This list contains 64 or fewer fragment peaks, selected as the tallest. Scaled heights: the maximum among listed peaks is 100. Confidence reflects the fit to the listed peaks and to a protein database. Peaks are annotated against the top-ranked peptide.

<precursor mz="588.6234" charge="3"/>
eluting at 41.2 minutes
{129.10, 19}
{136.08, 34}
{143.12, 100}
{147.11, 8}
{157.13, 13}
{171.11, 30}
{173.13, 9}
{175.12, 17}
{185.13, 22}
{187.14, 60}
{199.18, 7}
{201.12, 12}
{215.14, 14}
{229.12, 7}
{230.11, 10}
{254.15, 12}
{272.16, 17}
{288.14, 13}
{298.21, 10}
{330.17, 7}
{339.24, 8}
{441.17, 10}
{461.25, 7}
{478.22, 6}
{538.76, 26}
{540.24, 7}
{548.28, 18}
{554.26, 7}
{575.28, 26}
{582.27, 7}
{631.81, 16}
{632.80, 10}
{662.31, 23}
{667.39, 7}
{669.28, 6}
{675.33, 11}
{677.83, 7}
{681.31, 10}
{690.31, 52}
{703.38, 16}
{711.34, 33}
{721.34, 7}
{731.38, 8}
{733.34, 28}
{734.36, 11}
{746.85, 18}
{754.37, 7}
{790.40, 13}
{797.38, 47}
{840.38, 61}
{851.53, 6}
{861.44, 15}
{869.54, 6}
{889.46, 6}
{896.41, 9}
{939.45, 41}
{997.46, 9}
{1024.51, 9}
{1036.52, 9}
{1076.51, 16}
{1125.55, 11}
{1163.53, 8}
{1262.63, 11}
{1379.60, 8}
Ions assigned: 175.12 [y1] | 461.25 [y4] | 548.28 [y5] | 711.34 [y6] | 840.38 [y7] | 939.45 [y8] | 1076.51 [y9] | 538.76 [y9(2+)] | 1163.53 [y10] | 582.27 [y10(2+)] | 632.80 [y11(2+)] | 690.31 [y12(2+)] | 746.85 [y13(2+)] | 797.38 [y14(2+)] | 171.11 [b2] | 272.16 [b3] | 681.31 [y12-H2O(2+)] | 254.15 [b3-H2O] | 143.12 [a2] | 187.14 [int. IT-CO] | 201.12 [int. IN(+0.98)-CO] | 215.14 [int. IT] | 229.12 [int. IN(+0.98)] | 330.17 [int. TIN(+0.98)] | 441.17 [int. N(+0.98)TSH] | 136.08 [immonium Y]
Matches: {"GITIN(+0.98)TSHVEYSTANR": 0.99}
PTMs: deamidation on N5 | Chemical formula: C74H118N22O28 | Theoretical neutral mass: 1762.8486 Da | Mass error: -0.1 ppm | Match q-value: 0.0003 | Protein: Elongation factor Tu (tuf, A0A1H4J9K4) | Protein positions: 60-75 | Observed mass: 1762.848 Da

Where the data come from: Sample source (organism): Maribacter sp. MAR_2009_72. Recorded for this sample: strain: MAR_2009_72 (DSM 29384); material: cells; medium: HaHa_100V with 0.3 g/L casamino acids; treatment: galactose; dose: 2 g/L; time: harvest at OD600 0.25. The peptides result from digestion with trypsin. Data were collected with HCD fragmentation on Q Exactive HF.